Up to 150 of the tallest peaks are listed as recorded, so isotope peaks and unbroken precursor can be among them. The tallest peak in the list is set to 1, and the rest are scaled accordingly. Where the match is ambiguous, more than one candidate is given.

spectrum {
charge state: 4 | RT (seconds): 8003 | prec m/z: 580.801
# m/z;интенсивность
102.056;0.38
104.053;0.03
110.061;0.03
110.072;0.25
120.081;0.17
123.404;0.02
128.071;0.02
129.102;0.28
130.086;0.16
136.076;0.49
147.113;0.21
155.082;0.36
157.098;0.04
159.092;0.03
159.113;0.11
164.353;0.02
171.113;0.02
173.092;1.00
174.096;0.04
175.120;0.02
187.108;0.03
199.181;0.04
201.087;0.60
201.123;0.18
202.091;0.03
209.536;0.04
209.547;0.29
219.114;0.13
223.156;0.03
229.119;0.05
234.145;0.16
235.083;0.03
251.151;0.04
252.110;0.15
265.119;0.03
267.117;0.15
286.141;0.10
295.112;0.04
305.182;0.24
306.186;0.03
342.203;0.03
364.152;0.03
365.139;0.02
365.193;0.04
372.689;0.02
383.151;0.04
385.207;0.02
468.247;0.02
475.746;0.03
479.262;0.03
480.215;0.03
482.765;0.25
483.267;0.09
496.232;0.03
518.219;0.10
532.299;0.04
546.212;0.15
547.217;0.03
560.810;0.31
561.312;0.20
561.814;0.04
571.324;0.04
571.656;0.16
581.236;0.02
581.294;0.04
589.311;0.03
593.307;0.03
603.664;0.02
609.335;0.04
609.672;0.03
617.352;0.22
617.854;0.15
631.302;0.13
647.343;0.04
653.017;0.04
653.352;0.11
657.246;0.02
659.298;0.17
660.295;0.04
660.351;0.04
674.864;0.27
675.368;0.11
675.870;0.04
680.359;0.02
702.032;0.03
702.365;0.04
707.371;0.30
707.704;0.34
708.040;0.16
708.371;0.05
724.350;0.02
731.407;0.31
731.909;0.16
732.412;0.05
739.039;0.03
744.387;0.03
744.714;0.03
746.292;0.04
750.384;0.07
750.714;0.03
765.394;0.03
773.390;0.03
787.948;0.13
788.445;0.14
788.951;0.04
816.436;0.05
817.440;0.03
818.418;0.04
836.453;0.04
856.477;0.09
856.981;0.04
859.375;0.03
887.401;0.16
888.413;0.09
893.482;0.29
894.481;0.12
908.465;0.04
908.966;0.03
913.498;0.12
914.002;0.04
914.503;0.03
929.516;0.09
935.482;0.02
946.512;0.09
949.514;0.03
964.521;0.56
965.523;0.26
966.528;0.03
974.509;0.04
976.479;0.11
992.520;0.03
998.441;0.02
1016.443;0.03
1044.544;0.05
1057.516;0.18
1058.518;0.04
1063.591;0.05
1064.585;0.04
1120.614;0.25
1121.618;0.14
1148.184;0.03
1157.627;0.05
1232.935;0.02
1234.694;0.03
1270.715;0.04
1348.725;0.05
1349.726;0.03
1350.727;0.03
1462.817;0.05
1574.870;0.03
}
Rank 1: AEYMNHLIDIGVAGFRIDASK
Conf.: weak, 50%
Runners-up: AEYMNHLIDIGVAGFRLDASK, weak, 50%
These differ only by I and L, which have the same mass.
Precursor neutral mass: 2319.175 Da
Fragment ions (first sequence): 102.056 (immonium E) | 104.053 (immonium M) | 110.072 (immonium H) | 120.081 (immonium F) | 129.102 (y1-H2O) | 130.086 (y1-NH3) | 136.076 (immonium Y) | 147.113 (y1) | 157.098 (internal GV) | 171.113 (internal IG) | 173.092 (a2) | 174.096 (a2 isotope) | 201.087 (b2) | 201.123 (internal ID-CO) | 202.091 (b2 isotope) | 223.156 (internal HL-CO) | 229.119 (internal ID) | 234.145 (y2) | 251.151 (internal HL) | 252.110 (internal NH) | 267.117 (internal YM-CO) | 286.141 (internal DIG) | 295.112 (internal YM) | 305.182 (y3) | 306.186 (y3 isotope) | 342.203 (internal LID) | 364.152 (b3) | 365.139 (b6-NH3++) | 365.193 (internal NHL) | 383.151 (internal MNH) | 385.207 (internal DIGV) | 479.262 (internal HLID) | 482.765 (y9++) | 483.267 (y9++ isotope) | 496.232 (internal MNHL) | 532.299 (y10++) | 546.212 (internal YMNH) | 547.217 (internal YMNH isotope) | 560.810 (y11++) | 561.312 (y11++ isotope) | 561.814 (y11++ 2nd isotope) | 571.324 (y16+++) | 609.335 (y17+++) | 609.672 (y17+++ isotope) | 617.352 (y12++) | 617.854 (y12++ isotope) | 653.017 (y18+++) | 674.864 (y13++) | 675.368 (y13++ isotope) | 675.870 (y13++ 2nd isotope) | 707.371 (y19+++) | 707.704 (y19+++ isotope) | 708.040 (y19+++ 2nd isotope) | 708.371 (y19+++ 3rd isotope) | 731.407 (y14++) | 731.909 (y14++ isotope) | 732.412 (y14++ 2nd isotope) | 746.292 (b6) | 750.384 (y20+++) | 750.714 (y20+++ isotope) | 787.948 (y15++) | 788.445 (y15++ isotope) | 788.951 (y15++ 2nd isotope) | 856.477 (y16++) | 856.981 (y16++ isotope) | 859.375 (b7) | 893.482 (y8) | 894.481 (y8 isotope) | 913.498 (y17++) | 914.002 (y17++ isotope) | 914.503 (y17++ 2nd isotope) | 946.512 (y9-H2O) | 964.521 (y9) | 965.523 (y9 isotope) | 966.528 (y9 2nd isotope) | 1063.591 (y10) | 1120.614 (y11) | 1121.618 (y11 isotope) | 1348.725 (y13) | 1349.726 (y13 isotope) | 1350.727 (y13 2nd isotope)

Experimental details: Sample origin: Homo sapiens. Sample conditions: material: stimulated saliva; extract: LysC and trypsin digest; method: nano-LC C18 reversed phase, Q Exactive HF, top12 DDA HCD. Fragmentation type: HCD.